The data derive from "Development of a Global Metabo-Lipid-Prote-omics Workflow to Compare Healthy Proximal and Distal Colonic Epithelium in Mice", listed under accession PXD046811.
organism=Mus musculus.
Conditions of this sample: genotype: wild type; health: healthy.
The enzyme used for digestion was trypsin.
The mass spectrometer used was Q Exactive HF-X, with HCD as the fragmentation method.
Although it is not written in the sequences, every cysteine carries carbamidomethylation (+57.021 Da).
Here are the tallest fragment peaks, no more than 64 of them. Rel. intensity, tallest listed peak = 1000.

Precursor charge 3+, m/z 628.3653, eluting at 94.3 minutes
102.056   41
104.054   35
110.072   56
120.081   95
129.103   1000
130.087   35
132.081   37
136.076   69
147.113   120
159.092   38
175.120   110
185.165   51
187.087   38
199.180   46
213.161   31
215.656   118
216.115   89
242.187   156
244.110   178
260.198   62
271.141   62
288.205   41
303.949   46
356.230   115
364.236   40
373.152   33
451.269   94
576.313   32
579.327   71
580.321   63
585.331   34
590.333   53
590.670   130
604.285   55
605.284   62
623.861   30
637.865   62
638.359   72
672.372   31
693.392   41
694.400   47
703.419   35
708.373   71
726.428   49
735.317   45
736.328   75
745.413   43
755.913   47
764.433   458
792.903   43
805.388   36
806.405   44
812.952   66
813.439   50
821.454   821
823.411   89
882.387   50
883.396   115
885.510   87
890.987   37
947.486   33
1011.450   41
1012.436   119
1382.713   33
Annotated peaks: 102.06 (immonium E), 129.10 (y1-18), 130.09 (y1-17), 147.11 (y1), 215.66 (y4(2+)), 242.19 (b2), 260.20 (y2), 356.23 (b3), 590.33 (y5), 590.67 (y15(3+)), 703.42 (y6), 755.91 (b13(2+)), 764.43 (y13(2+)), 821.45 (y14(2+)), 885.51 (y15(2+))
Candidate sequences:
- IKNPTRVEEIICGLIK (prob. 99%)
Monoisotopic mass: 1882.0710 Da
Precursor error: +1.6 ppm
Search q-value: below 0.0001
Protein's organism: Mus musculus
Observed mass: 1882.074 Da
Order not shown by the fragments: P4-I10
Looks chimeric with: IIHTDIKPENILLSVNEQYIR [z=4] - 175.12 (y1), 288.21 (y2), 364.24 (b3), 451.27 (y3), 579.33 (y4), 693.39 (b6), 708.37 (y5)